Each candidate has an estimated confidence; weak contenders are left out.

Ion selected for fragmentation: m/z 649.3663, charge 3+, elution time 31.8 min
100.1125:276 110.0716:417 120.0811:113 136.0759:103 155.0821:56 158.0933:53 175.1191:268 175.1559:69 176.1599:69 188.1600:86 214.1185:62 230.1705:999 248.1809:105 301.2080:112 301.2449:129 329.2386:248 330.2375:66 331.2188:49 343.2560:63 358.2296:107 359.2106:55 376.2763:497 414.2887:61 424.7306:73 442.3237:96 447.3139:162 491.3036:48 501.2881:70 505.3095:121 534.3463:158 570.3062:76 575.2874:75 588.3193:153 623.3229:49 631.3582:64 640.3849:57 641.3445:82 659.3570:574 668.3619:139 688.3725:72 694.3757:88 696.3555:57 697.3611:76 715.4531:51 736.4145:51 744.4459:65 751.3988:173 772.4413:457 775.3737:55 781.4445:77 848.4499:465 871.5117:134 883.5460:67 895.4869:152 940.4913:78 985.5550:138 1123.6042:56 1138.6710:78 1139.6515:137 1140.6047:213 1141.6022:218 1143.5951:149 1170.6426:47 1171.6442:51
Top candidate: [+229.1629]-EAASAIVNLPGC[+57.0215]SAK[+229.1629] (confident, 99%)
Precursor error: +3.2 ppm | Cleavages seen: 13 of 14 | Protein match: Coatomer subunit gamma-1 (COPG1, Q9Y678) | Organism: Homo sapiens | Stretches of unproven order: none
Annotated peaks:
100.1125 276 none
110.0716 417 none
120.0811 113 none
136.0759 103 none
155.0821 56 none
158.0933 53 none
175.1191 268 none
175.1559 69 none
176.1599 69 none
188.1600 86 none
214.1185 62 none
230.1705 999 cleaved tag
248.1809 105 none
301.2080 112 none
301.2449 129 none
329.2386 248 none
330.2375 66 none
331.2188 49 a1
343.2560 63 none
358.2296 107 none
359.2106 55 b1
376.2763 497 y1
414.2887 61 none
424.7306 73 y6^2+
442.3237 96 none
447.3139 162 y2
491.3036 48 none
501.2881 70 b3
505.3095 121 none
534.3463 158 y3
570.3062 76 b4-H2O
575.2874 75 none
588.3193 153 b4
623.3229 49 none
631.3582 64 a5
640.3849 57 none
641.3445 82 b5-H2O
659.3570 574 b5
668.3619 139 none
688.3725 72 none
694.3757 88 y4
696.3555 57 none
697.3611 76 none
715.4531 51 none
736.4145 51 none
744.4459 65 a6
751.3988 173 y5
772.4413 457 b6
775.3737 55 none
781.4445 77 none
848.4499 465 y6
871.5117 134 b7
883.5460 67 none
895.4869 152 none
940.4913 78 none
985.5550 138 b8
1123.6042 56 none
1138.6710 78 none
1139.6515 137 none
1140.6047 213 none
1141.6022 218 none
1143.5951 149 none
1170.6426 47 none
1171.6442 51 none

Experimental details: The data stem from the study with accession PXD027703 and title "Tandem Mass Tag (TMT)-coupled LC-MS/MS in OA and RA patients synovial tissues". Organism(s): Homo sapiens. The sample: run type: fraction series; material: synovial tissue; mixed groups: rheumatoid arthritis pools and osteoarthritis pools; extract: high pH reversed-phase peptide fraction. Digest: trypsin. Data were collected with HCD fragmentation on Q Exactive.